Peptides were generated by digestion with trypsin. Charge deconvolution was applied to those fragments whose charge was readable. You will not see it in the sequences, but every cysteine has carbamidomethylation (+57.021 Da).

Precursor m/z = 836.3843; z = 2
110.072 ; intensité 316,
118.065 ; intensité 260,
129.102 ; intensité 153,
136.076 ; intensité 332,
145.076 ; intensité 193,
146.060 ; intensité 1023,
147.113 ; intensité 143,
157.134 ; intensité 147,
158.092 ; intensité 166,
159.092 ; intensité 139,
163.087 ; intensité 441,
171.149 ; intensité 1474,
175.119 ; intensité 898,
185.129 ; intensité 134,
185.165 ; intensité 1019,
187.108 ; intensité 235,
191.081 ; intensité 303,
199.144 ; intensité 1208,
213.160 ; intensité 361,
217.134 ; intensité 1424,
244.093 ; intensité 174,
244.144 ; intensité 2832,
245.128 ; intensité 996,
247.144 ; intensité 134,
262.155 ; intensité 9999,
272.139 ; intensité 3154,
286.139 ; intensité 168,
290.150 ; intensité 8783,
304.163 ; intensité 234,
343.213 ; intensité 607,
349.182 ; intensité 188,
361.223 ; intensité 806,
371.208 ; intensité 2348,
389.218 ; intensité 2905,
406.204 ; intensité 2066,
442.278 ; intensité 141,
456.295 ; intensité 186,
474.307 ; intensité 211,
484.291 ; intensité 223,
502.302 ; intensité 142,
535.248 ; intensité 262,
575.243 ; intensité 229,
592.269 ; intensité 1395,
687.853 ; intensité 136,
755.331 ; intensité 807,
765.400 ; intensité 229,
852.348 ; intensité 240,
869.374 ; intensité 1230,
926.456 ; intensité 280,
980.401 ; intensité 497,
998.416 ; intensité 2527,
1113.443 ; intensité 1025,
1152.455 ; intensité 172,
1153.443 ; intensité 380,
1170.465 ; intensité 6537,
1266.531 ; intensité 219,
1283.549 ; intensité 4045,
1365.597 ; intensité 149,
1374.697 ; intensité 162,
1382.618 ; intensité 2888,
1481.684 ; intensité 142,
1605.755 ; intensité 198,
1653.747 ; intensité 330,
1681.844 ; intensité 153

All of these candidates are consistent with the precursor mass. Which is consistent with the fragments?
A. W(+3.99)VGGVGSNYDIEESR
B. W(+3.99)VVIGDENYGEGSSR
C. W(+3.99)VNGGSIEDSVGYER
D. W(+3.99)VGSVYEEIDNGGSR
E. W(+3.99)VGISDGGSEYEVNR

W(+3.99)VVIGDENYGEGSSR, choice B. Matched b and y ions per candidate: 5 for A, 16 for B, 5 for C, 5 for D and 4 for E.

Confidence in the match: highly likely, 90%
Fragment assignments: 136.076 Y immonium | 158.092 y1-NH3 | 159.092 W immonium | 163.087 a1 | 171.149 int. VV-CO | 175.119 y1 | 185.165 int. VI-CO | 199.144 int. VV | 213.160 int. VI | 244.093 int. EN | 272.139 b2-H2O | 286.139 int. IGD | 290.150 b2 | 349.182 y3 | 361.223 a3 | 371.208 b3-H2O | 389.218 b3 | 406.204 y4 | 474.307 a4 | 484.291 b4-H2O | 502.302 b4 | 535.248 y5 | 575.243 y6-NH3 | 592.269 y6 | 755.331 y7 | 852.348 y8-NH3 | 869.374 y8 | 980.401 y9-H2O | 998.416 y9 | 1113.443 y10 | 1152.455 y11-H2O | 1153.443 y11-NH3 | 1170.465 y11 | 1266.531 y12-NH3 | 1283.549 y12 | 1365.597 y13-NH3 | 1382.618 y13 | 1481.684 y14